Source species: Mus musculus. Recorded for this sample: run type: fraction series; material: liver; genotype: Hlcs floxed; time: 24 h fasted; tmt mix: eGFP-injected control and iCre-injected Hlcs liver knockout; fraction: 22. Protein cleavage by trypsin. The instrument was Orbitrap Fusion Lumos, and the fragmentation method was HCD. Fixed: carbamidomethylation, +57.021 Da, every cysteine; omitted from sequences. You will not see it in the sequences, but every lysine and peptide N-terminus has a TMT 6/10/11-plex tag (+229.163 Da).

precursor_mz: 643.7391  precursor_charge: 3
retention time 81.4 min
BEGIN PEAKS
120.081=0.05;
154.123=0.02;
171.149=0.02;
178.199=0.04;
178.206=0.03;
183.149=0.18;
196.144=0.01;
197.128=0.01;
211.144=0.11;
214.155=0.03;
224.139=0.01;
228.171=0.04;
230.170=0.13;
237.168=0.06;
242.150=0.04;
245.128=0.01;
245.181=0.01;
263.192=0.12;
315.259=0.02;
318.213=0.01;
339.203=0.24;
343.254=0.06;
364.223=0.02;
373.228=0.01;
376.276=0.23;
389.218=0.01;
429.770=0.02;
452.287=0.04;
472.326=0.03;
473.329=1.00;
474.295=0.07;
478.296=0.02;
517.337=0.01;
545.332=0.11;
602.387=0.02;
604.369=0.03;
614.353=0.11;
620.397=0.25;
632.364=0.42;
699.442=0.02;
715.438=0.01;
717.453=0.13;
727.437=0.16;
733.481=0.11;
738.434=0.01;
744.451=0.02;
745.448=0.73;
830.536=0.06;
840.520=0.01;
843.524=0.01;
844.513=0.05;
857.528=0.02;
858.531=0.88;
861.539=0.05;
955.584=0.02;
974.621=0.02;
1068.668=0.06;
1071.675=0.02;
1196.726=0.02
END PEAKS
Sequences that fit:
* LMASLLPIQLFPK 0.99
Calculated mass: 1928.1939 Da
Bonds covered: 12 of 12
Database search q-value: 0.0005
Species: Mus musculus
Measured neutral mass: 1928.195 Da
Fragment annotation: 376.276 y1 | 473.329 y2 | 237.168 y2++ | 620.397 y3 | 733.481 y4 | 861.539 y5 | 974.621 y6 | 1071.675 y7 | 343.254 b1 | 474.295 b2 | 545.332 b3 | 632.364 b4 | 745.448 b5 | 858.531 b6 | 955.584 b7 | 1068.668 b8 | 1196.726 b9 | 602.387 y3-H2O | 844.513 y5-NH3 | 614.353 b4-H2O | 727.437 b5-H2O | 840.520 b6-H2O | 315.259 a1 | 517.337 a3 | 604.369 a4 | 717.453 a5 | 830.536 a6 | 183.149 internal-LP-CO | 211.144 internal-LP | 214.155 internal-IQ-CO | 242.150 internal-IQ | 245.128 internal-FP | 339.203 internal-PIQ | 389.218 internal-QLF | 452.287 internal-LPIQ | 120.081 F immonium | 230.170 whole tag